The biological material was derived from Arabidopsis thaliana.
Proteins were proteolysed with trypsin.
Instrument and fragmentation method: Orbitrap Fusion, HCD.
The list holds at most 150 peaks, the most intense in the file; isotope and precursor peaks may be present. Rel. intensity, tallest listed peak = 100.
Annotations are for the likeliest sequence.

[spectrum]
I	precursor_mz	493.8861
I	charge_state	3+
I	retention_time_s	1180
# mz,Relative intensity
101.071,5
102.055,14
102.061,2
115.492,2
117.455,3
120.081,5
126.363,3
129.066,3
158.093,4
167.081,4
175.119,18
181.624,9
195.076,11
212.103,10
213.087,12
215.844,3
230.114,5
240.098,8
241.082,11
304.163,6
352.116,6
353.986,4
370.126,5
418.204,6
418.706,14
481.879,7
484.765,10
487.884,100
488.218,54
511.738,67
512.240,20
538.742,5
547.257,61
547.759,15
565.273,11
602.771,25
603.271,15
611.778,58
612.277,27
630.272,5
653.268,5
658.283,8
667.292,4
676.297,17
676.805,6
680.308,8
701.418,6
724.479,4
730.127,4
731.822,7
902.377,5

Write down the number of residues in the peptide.
A total of 12 residues.

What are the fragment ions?
101.071: a1+
102.055: immonium E
120.081: immonium F
129.066: internal AG
158.093: y1-NH3+
175.119: y1+
230.114: a2+
240.098: b2-H2O+
241.082: b2-NH3+
304.163: y2+
370.126: b3-NH3+
418.204: y3+
418.706: y6++
487.884: precursor-H2O+++
488.218: precursor-H2O+++ iso1
511.738: y8++
512.240: y8++ iso1
538.742: y9-NH3++
547.257: y9++
547.759: y9++ iso1
565.273: y4+
602.771: y10-H2O++
603.271: y10-H2O++ iso1
611.778: y10++
612.277: y10++ iso1
653.268: b11++
667.292: y11-H2O++
676.297: y11++
676.805: y11++ iso1
680.308: y5+

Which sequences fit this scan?
QEEAGERDFNER, probability 99%